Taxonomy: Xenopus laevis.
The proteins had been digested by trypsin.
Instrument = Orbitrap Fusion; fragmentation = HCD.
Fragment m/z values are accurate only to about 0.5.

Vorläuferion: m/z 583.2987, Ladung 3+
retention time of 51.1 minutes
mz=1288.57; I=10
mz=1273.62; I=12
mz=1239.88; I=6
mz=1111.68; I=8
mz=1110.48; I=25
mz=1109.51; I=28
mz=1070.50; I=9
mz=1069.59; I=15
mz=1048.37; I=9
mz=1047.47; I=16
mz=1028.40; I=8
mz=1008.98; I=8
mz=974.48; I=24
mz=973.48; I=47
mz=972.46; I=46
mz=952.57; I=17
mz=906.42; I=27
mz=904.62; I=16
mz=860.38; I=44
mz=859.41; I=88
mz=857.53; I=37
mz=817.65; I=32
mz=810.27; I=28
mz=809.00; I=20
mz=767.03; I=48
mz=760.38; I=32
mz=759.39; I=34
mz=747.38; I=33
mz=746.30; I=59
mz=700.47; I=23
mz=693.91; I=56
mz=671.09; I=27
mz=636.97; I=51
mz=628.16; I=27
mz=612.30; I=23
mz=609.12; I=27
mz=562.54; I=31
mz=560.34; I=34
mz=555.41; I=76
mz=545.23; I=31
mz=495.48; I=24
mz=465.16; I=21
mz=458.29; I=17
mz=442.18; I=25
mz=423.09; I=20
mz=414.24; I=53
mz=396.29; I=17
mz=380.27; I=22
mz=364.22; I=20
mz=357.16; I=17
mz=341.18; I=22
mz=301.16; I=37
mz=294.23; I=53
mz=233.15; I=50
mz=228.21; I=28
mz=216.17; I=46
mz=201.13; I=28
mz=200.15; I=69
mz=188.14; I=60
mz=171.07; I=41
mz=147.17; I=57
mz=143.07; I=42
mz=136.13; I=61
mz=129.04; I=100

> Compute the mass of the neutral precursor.
The value is 1746.874 Da, the product of (m/z − 1.00728) and 3.

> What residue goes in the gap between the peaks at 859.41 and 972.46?
gap=113.05; residue=leucine or isoleucine (L/I); residue mass=113.08

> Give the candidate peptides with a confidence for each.
NTFLYHIIGEHEFK
Assignment confidence: confident

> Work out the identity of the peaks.
859.41 y_7 | 555.41 y_9^2 | 136.13 Imm-Y | 188.14 a_2 | 746.30 y_6 | 147.17 y_1 | 294.23 y_2 | 636.97 y_10^2 | 767.03 y_12^2 | 216.17 b_2 | 972.46 y_8 | 860.38 y_7+i | 560.34 y_4 | 759.39 b_6-NH3 | 747.38 y_6+i | 817.65 y_13^2 | 1109.51 y_9 | 1110.48 y_9+i | 458.29 b_4-H2O

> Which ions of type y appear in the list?
y1, y2, y4, y6, y7, y8, y9, y10, y12 and y13.